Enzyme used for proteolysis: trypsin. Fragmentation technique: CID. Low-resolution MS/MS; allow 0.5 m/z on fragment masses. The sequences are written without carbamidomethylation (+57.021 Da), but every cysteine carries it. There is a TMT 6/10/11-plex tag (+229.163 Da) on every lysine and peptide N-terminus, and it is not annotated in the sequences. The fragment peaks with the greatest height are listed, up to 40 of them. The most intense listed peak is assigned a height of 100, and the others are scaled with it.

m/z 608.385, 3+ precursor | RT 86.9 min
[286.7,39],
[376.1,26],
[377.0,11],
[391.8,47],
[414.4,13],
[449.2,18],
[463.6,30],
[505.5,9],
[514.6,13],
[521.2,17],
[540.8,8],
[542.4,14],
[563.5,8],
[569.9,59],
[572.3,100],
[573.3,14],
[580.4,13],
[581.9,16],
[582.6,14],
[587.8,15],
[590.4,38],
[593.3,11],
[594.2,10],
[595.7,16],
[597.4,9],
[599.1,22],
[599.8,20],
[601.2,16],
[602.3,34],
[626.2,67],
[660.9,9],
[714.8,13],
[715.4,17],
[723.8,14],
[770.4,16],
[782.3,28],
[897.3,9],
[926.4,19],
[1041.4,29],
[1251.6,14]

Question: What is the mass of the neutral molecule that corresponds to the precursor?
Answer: Evaluating 3 × (m/z − 1.00728) gives 1822.133 Da.

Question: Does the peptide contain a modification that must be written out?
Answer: No modifications to list.

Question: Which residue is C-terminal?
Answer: Lysine, symbol K.

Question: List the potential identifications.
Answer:
1. VLQSIGVDPLPVK (secure)

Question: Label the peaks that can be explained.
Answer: 286.7 y3++; 376.1 y1+; 391.8 y5++; 414.4 b6++; 449.2 y6++; 463.6 b7++; 521.2 b8++; 569.9 b9++; 572.3 y3+; 573.3 y3+ isotope; 602.3 prec-H2O+++; 626.2 b10++; 715.4 b12-H2O++; 770.4 b5+; 782.3 y5+; 897.3 y6+; 926.4 b7+; 1041.4 b8+; 1251.6 b10+

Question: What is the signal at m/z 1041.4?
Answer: The peak at m/z 1041.4 is assigned to b8+, which represents the first 8 residues (VLQSIGVD), charge 1+.